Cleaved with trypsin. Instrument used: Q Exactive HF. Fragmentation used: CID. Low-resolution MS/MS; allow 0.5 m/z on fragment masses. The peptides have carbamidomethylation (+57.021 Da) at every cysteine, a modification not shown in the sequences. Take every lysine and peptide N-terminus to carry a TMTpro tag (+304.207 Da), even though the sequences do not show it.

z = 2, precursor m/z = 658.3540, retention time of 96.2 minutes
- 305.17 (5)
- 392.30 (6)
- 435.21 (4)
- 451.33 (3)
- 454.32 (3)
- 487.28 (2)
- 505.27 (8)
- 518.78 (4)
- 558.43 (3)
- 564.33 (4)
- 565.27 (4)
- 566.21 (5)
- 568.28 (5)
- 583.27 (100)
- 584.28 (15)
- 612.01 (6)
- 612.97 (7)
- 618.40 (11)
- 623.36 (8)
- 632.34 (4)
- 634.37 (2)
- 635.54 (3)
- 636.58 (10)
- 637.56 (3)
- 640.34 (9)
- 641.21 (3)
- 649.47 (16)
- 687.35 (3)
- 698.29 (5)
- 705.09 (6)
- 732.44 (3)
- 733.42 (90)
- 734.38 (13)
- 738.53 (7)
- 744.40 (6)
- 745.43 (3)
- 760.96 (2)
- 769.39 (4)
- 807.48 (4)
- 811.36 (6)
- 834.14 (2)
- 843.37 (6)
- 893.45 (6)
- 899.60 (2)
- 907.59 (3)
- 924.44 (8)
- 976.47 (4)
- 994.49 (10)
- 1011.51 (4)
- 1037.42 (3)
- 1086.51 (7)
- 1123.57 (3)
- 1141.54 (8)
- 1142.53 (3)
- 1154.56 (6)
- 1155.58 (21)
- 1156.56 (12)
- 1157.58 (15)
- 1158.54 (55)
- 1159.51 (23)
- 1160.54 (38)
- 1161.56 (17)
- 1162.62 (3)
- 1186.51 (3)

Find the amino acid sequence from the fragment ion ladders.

The precursor m/z of 658.3540 at charge 2+ translates to a neutral mass of 1314.693 Da.

Here is the y series, read from the C-terminus and starting from water plus a proton (19.018):
y? 583.27: +564.25 = an unresolved gap
y? 698.29: +115.02 = D
y? 811.36: +113.07 = L/I
y? 924.44: +113.08 = L/I
Remaining mass between the last y ion and MH+: 391.26 = S with the terminal +304.21

b series, reading in from the N-terminus, initial value a proton (1.007):
b1 392.30: +391.29 = S with the terminal +304.21
b2 505.27: +112.97 = L/I
b3 618.40: +113.13 = L/I
b4 733.42: +115.02 = D
b5 893.45: +160.03 = C(+57.02)
b6 994.49: +101.04 = T
b7 1141.54: +147.05 = F
From the final b ion to the whole peptide (MH+ minus water): 156.15 = R

With a calculated mass of 1314.693 Da, SLLDCTFR is the matched peptide. These steps cannot tell L from I.

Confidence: confident, 99%
Marked peaks:
| m/z | ion |
|---|---|
| 305.17 | y2-NH3 |
| 392.30 | b1 |
| 487.28 | b2-H2O |
| 505.27 | b2 |
| 566.21 | y4-NH3 |
| 583.27 | y4 |
| 584.28 | y4 13C |
| 618.40 | b3 |
| 649.47 | precursor-H2O++ |
| 698.29 | y5 |
| 733.42 | b4 |
| 734.38 | b4 13C |
| 811.36 | y6 |
| 893.45 | b5 |
| 924.44 | y7 |
| 976.47 | b6-H2O |
| 994.49 | b6 |
| 1123.57 | b7-H2O |
| 1141.54 | b7 |
| 1142.53 | b7 13C |